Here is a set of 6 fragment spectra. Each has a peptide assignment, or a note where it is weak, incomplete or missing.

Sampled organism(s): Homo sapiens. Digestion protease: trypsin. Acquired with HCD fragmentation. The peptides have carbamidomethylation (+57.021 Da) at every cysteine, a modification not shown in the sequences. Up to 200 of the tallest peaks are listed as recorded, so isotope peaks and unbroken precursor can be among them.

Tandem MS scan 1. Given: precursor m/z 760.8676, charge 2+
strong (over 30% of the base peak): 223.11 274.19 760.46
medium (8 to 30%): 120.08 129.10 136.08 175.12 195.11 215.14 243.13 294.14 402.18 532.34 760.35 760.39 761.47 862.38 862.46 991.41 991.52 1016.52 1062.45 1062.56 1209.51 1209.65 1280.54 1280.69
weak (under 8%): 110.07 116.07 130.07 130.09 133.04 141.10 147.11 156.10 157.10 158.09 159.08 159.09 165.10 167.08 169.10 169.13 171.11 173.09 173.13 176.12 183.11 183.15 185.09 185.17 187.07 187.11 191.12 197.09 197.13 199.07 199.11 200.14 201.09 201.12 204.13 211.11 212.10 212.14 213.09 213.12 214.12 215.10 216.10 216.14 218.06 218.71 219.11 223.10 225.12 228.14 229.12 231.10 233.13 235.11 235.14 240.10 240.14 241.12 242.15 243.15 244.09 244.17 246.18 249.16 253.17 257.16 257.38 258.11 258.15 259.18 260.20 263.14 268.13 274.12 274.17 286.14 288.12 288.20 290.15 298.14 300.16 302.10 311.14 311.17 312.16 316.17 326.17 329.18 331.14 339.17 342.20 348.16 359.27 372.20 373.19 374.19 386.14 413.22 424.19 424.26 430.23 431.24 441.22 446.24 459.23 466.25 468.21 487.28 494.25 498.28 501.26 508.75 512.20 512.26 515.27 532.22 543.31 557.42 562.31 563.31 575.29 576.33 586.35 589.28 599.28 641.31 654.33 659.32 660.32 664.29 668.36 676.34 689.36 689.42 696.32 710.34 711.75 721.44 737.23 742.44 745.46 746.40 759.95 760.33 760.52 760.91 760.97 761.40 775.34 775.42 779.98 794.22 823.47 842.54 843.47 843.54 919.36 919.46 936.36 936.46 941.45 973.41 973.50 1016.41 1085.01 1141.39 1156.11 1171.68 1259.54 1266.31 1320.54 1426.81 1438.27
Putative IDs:
#1 (+42.01)-TPAFAESVTEGDVR | 70%
#2 ELVYPPDYNPEGK | 5%
More than one peptide fits the precursor and some of the fragments.
Fragment matches (first sequence):
ion	m/z
a1	116.07
immonium F	120.08
y1-NH3	158.09
y1	175.12
y1 isotope	176.12
a2	213.12
b2-H2O	223.11
b2	241.12
y2-NH3	257.16
y2	274.19
int AES	288.12
int AFA	290.15
b3-H2O	294.14
int EGD	302.10
b3	312.16
int PAF	316.17
int FAE	348.16
b4-H2O	441.22
y4	446.24
b4	459.23

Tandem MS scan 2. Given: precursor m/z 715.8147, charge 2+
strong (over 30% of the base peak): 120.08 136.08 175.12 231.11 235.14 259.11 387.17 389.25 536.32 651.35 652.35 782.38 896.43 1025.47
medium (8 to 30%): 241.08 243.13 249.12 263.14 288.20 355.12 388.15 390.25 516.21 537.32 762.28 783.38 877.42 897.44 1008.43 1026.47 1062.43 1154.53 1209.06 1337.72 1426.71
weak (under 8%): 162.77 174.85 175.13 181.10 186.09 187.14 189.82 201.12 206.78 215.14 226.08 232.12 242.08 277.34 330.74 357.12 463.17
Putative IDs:
#1 EFQ(+0.98)ENMDFTIR | 90%
#2 EFQENMDFTIR picked at isotope +1 | 10%
The extra dalton could be deamidation or an isotope peak.
PTMs: deamidation on Q3
Fragment matches (first sequence):
ion	m/z
immonium F	120.08
y1	175.12
int TI-CO	187.14
int TI	215.14
a2	249.12
b2-H2O	259.11
y2	288.20
b3-H2O	388.15
y3	389.25
y3 isotope	390.25
y4	536.32
y4 isotope	537.32
y5	651.35
y5 isotope	652.35
b6-H2O	762.28
y6	782.38
y6 isotope	783.38
y7	896.43
y7 isotope	897.44
y8	1025.47
y8 isotope	1026.47

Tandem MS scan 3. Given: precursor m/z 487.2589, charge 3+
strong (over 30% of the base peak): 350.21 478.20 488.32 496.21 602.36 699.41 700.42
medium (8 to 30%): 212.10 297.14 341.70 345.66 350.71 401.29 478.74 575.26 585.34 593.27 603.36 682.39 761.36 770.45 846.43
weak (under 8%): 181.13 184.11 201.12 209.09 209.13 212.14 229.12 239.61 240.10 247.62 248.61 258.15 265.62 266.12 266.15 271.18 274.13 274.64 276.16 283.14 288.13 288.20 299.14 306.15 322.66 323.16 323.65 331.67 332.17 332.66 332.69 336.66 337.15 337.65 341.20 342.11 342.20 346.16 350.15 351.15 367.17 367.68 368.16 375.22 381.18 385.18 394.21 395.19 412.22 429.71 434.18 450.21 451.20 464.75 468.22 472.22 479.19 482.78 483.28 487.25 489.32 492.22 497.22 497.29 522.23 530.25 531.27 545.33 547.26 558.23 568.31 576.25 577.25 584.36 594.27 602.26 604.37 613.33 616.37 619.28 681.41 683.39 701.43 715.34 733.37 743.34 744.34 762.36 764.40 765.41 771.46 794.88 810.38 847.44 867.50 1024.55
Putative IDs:
#1 Q(+0.98)THQPPAPNSLIR | 50%
#2 QTHQ(+0.98)PPAPNSLIR | 50%
The site of the modification is ambiguous.
Fragment matches (first sequence):
ion	m/z
int PN-CO	184.11
int SL	201.12
int PN	212.10
b4-H2O++	239.61
b4-NH3++	240.10
b4++	248.61
int HQ	266.12
int PPA	266.15
y2-NH3	271.18
int APN	283.14
b5-H2O++	288.13
y2	288.20
b5++	297.14
int PNS	299.14
b6-H2O++	336.66
b6-NH3++	337.15
b6-NH3++ isotope	337.65
y6-H2O++	341.20
y6-NH3++	341.70
y6-NH3++ isotope	342.20
b6++	345.66
b6++ isotope	346.16
b3-H2O	350.15
y6++	350.21
y6++ isotope	350.71
int THQ	367.17
b3	368.16
b7++	381.18
int QPPA	394.21
y3	401.29
int PNSL	412.22
b8++	429.71
a4	468.22
b4-H2O	478.20
y9++	482.78
y9++ isotope	483.28
b4	496.21
b4 isotope	497.22
b10++	530.25
b5-H2O	575.26
y5-NH3	585.34
b5	593.27
b5 isotope	594.27
y5	602.36
y5 isotope	603.36
y5 2nd isotope	604.37
y6-H2O	681.41
y6-NH3	682.39
y6-NH3 isotope	683.39
y6	699.41
y6 isotope	700.42
b7-H2O	743.34
b7	761.36
b7 isotope	762.36
y7	770.45
y7 isotope	771.46
y8	867.50

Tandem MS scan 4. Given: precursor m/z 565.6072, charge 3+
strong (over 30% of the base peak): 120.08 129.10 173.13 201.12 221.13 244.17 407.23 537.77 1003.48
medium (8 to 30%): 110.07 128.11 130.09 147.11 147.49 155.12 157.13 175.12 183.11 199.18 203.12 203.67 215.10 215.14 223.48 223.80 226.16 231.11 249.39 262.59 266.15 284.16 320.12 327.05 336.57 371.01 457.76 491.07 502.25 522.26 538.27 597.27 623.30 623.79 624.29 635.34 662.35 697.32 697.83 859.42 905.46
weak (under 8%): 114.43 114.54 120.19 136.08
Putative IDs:
#1 LSTFGN(+0.98)AGSSHLDYPK | 99%
PTMs: deamidation on N6
Fragment matches:
ion	m/z
immonium H	110.07
immonium F	120.08
y1-H2O	129.10
y1-NH3	130.09
immonium Y	136.08
y1	147.11
a2	173.13
b2-H2O	183.11
b2	201.12
y2-H2O	226.16
y2	244.17
b3-H2O	284.16
int FGN(+0.98)	320.12
y3	407.23
y9++	502.25
y4	522.26
y10++	537.77
y10++ isotope	538.27
y12++	623.79
y12++ isotope	624.29
y5	635.34
y13++	697.32
y7	859.42
y9	1003.48

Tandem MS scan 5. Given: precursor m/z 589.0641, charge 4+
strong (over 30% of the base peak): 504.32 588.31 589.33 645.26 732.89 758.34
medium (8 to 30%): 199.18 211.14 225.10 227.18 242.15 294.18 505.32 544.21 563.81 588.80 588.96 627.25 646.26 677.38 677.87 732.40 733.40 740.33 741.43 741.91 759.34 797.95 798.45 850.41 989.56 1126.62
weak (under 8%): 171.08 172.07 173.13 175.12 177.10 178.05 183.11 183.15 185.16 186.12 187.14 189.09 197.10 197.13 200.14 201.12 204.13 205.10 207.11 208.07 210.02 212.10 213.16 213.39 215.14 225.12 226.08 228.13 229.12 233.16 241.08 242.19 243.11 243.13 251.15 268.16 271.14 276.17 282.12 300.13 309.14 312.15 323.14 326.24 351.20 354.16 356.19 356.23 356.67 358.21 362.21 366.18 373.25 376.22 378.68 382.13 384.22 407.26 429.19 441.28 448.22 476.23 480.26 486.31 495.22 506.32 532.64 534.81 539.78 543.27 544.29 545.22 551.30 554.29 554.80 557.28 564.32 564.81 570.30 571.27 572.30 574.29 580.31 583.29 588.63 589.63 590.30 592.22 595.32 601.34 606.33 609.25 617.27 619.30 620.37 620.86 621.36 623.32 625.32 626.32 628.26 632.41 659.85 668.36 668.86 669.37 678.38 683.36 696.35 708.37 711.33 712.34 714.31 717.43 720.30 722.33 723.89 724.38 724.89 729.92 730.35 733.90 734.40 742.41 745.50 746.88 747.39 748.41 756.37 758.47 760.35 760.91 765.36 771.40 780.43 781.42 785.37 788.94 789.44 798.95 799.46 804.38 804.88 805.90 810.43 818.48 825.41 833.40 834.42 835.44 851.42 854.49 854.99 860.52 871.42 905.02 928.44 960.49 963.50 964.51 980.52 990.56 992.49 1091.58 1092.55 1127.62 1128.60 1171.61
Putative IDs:
#1 SHGFDTLLQNLHEDLKPLFK picked at isotope +1 | 90%
PTMs: none
Fragment matches:
ion	m/z
int GF-CO	177.10
int PL-CO	183.15
int TL-CO	187.14
a2	197.10
int TL-H2O	197.13
int LL-CO	199.18
int NL-CO	200.14
int DL-CO	201.12
y3++	204.13
int GF	205.10
int PL	211.14
int TL	215.14
b2	225.10
int LL	227.18
int NL	228.13
int DL	229.12
int LQ	242.15
int LK	242.19
int QN	243.11
int LH	251.15
y2-H2O	276.17
b3	282.12
y2	294.18
b6++	323.14
int LQN	356.19
int PLF	358.21
y6++	373.25
int HED	382.13
y3	407.26
b4	429.19
y4-H2O	486.31
int LHED	495.22
y4	504.32
y4 isotope	505.32
y4 2nd isotope	506.32
b5	544.21
b5 isotope	545.22
y9-H2O++	554.80
y9++	563.81
y9++ isotope	564.32
y9++ 2nd isotope	564.81
b15+++	574.29
a6	617.27
b6-H2O	627.25
b6-H2O isotope	628.26
y5	632.41
b6	645.26
b6 isotope	646.26
y11-H2O++	668.36
y11-NH3++	668.86
y11++	677.38
a7	730.35
y12-H2O++	732.40
y12-NH3++	732.89
y12-NH3++ isotope	733.40
y12-NH3++ 2nd isotope	733.90
y12-NH3++ 3rd isotope	734.40
b7-H2O	740.33
y6	745.50
b7	758.34
b7 isotope	759.34
b7 2nd isotope	760.35
y13-H2O++	788.94
y13-NH3++	789.44
y13++	797.95
y13++ isotope	798.45
y13++ 2nd isotope	798.95
y13++ 3rd isotope	799.46
b14++	804.38
b14++ isotope	804.88
y14++	854.49
y14++ isotope	854.99
y7	860.52
b8	871.42
y15++	905.02
y8	989.56
y8 isotope	990.56
y9	1126.62
y9 isotope	1127.62

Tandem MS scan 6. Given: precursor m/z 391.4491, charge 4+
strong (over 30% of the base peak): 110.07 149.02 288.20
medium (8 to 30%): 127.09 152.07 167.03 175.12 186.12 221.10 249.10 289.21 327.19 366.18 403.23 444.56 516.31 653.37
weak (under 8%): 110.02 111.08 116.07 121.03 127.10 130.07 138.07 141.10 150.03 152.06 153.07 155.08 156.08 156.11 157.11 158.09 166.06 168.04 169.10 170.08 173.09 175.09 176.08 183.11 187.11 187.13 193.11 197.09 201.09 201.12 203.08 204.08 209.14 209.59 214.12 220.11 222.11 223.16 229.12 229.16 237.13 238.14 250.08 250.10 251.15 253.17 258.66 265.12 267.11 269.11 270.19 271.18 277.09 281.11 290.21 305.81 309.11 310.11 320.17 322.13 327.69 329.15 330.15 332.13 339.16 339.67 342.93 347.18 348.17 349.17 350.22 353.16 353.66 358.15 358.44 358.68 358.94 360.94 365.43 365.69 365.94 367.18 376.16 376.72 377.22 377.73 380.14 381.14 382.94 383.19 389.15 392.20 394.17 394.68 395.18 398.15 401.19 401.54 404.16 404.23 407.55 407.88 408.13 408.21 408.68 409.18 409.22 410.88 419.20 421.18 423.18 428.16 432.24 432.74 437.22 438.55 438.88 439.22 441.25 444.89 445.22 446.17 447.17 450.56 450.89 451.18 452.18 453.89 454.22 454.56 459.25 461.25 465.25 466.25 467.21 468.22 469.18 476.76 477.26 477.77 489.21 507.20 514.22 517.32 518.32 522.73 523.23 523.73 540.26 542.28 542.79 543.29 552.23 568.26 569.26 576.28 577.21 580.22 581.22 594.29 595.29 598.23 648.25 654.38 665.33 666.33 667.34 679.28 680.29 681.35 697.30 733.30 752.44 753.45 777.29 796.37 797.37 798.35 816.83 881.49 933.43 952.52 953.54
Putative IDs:
#1 NVEHMAEVHIDIR | 99%
PTMs: none
Fragment matches:
ion	m/z
immonium H	110.07
immonium H isotope	111.08
y1-H2O	157.11
y1-NH3	158.09
int AE-CO	173.09
int MA-CO	175.09
y1	175.12
a2	186.12
a2 isotope	187.13
b2-NH3	197.09
int AE	201.09
int VE-CO	201.12
int MA	203.08
int VH-CO	209.14
b2	214.12
int HI-CO	223.16
int VE	229.12
int VH	237.13
int VH isotope	238.14
int EH-H2O	249.10
int EH-H2O isotope	250.10
int HI	251.15
y4++	258.66
int EH	267.11
int HM	269.11
y2-H2O	270.19
y2-NH3	271.18
y2	288.20
y2 isotope	289.21
y2 2nd isotope	290.21
y5++	327.19
y5++ isotope	327.69
int MAE	332.13
int VEH-H2O	348.17
int VEH-H2O isotope	349.17
int VHI	350.22
int VEH	366.18
int VEH isotope	367.18
y6++	376.72
y6++ isotope	377.22
y6++ 2nd isotope	377.73
int EHM-H2O	380.14
int EHM-H2O isotope	381.14
int EHM	398.15
y3	403.23
y3 isotope	404.23
y10+++	407.55
y10+++ isotope	407.88
y10+++ 2nd isotope	408.21
y7-H2O++	432.24
y7-H2O++ isotope	432.74
int AEVH	437.22
y7++	441.25
y11+++	450.56
y11+++ isotope	450.89
int VHID	465.25
int VHID isotope	466.25
int EHMA	469.18
y8++	476.76
y8++ isotope	477.26
y8++ 2nd isotope	477.77
y4	516.31
y4 isotope	517.32
y4 2nd isotope	518.32
y9++	542.28
y9++ isotope	542.79
y9++ 2nd isotope	543.29
y5	653.37
y5 isotope	654.38
y6	752.44
y7	881.49
y8	952.52